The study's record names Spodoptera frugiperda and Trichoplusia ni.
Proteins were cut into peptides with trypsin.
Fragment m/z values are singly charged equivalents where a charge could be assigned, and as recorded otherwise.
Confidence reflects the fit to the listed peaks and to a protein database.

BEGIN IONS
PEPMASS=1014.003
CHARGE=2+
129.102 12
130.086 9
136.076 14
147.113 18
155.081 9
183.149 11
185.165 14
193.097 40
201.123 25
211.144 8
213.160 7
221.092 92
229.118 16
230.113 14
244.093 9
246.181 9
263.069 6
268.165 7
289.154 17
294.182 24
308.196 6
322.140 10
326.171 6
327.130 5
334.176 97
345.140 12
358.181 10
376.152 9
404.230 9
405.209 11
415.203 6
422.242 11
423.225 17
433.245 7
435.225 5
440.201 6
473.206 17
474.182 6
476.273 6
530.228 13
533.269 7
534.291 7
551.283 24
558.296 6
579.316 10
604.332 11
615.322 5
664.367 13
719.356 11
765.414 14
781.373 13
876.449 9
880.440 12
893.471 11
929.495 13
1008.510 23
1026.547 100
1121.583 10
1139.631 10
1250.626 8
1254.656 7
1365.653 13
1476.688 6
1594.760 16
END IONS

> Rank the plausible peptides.
GYLVTQDELDQTLEQFK
Conf.: confident

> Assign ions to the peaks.
mz,ion
129.102,y1-18
130.086,y1-17
136.076,Y immonium
147.113,y1
185.165,internal LV-28
193.097,a2
201.123,internal VT
213.160,internal LV
221.092,b2
229.118,internal LD
230.113,internal TQ
244.093,internal QD
294.182,y2
327.130,internal TQD-18
334.176,b3
345.140,internal TQD
404.230,y3-18
405.209,y3-17
422.242,y3
433.245,b4
474.182,internal TQDE
533.269,y4-18
534.291,b5
551.283,y4
664.367,y5
765.414,y6
876.449,y7-17
893.471,y7
1121.583,y9
1250.626,y10
1365.653,y11
1476.688,y12-17
1594.760,y13

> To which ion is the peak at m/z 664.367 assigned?
At m/z 664.367: y5, corresponding to the last 5 residues (LEQFK), charge 1+.

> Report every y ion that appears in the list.
y1, y2, y3, y4, y5, y6, y7, y9, y10, y11 and y13.